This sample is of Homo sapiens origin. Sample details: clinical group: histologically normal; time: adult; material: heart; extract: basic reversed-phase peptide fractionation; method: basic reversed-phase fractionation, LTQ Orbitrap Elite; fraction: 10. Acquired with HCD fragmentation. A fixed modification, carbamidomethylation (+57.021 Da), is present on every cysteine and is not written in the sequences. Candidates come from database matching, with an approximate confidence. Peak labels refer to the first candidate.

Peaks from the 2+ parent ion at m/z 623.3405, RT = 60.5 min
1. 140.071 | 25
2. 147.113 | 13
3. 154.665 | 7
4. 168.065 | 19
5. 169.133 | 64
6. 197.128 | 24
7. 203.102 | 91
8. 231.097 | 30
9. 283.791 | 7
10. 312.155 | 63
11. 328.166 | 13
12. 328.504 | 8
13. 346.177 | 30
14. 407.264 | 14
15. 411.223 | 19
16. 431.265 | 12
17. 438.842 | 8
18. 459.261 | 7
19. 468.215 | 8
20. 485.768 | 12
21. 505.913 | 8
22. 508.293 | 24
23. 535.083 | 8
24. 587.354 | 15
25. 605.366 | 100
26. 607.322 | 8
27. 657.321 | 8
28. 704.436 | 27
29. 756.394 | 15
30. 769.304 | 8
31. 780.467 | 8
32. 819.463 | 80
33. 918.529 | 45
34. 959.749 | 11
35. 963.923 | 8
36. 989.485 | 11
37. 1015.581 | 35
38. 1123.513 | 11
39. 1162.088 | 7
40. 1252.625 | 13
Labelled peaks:
mz,ion
147.113,y1+ +K
407.264,y3+ +FL
605.366,y5+ +PT
704.436,y6+ +V
819.463,y7+ +D
918.529,y8+ +V
1015.581,y9+ +P
508.293,y9++
231.097,b2+ +TE
587.354,y5-H2O+
203.102,a2+
169.133,int PV-CO
197.128,int PV
312.155,int PVD
328.166,int PTF-H2O
346.177,int PTF
411.223,int PVDV
459.261,int PTFL
Top candidate: TEPVDVPTFLK
Match probability: 99%
Also possible: none in contention
Formula: C58H92N12O18
Calculated mass: 1244.6653 Da
Share of listed intensity explained: 75%
Protein match: Ankyrin repeat domain-containing protein 1 (ANKRD1, Q15327)
Position in protein: 116-126
Species: Homo sapiens
Precursor neutral mass: 1244.666 Da
Order not shown by the fragments: T1-E2, P7-T8, F9-L10